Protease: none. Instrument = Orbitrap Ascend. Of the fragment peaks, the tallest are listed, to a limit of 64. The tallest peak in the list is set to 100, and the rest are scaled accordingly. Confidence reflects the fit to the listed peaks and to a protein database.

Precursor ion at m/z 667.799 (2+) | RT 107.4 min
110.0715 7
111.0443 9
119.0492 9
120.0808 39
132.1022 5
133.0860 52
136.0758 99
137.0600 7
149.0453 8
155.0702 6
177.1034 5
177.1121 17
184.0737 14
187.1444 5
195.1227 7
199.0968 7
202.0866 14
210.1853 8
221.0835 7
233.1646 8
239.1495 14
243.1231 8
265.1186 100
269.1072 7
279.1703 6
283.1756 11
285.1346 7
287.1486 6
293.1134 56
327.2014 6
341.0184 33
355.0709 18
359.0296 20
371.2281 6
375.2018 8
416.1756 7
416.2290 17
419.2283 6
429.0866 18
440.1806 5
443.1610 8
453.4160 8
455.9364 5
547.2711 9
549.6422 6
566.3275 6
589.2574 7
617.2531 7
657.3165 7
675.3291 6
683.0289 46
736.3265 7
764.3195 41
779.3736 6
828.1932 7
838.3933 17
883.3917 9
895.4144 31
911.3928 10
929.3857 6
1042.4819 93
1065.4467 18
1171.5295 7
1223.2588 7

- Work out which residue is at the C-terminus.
  Leucine or isoleucine (L/I).

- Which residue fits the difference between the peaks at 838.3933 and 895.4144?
  Gap: 57.0211 | Match: glycine (G) | Residue mass: 57.0215

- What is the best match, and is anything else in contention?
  {"YEFGYQMHFI": "very strong"}

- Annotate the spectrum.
  265.1186 [a2] | 136.0758 [Imm-Y] | 1042.4819 [y8] | 293.1134 [b2] | 120.0808 [Imm-F] | 895.4144 [y7] | 416.2290 [y3] | 838.3933 [y6] | 547.2711 [y4] | 110.0715 [Imm-H] | 269.1072 [internal-MH] | 416.1756 [internal-MHF] | 285.1346 [internal-HF] | 1171.5295 [y9] | 675.3291 [y5] | 279.1703 [y2] | 440.1806 [b3] | 132.1022 [y1]

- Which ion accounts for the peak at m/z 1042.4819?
  m/z 1042.4819 is due to y8, that is, the last 8 residues (FGYQMHFI), charge 1+.

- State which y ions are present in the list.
  y1, y2, y3, y4, y5, y6, y7, y8 and y9.

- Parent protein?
  Membrane cofactor protein (CD46, P15529), residues 117 to 126.

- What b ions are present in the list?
  b2 and b3.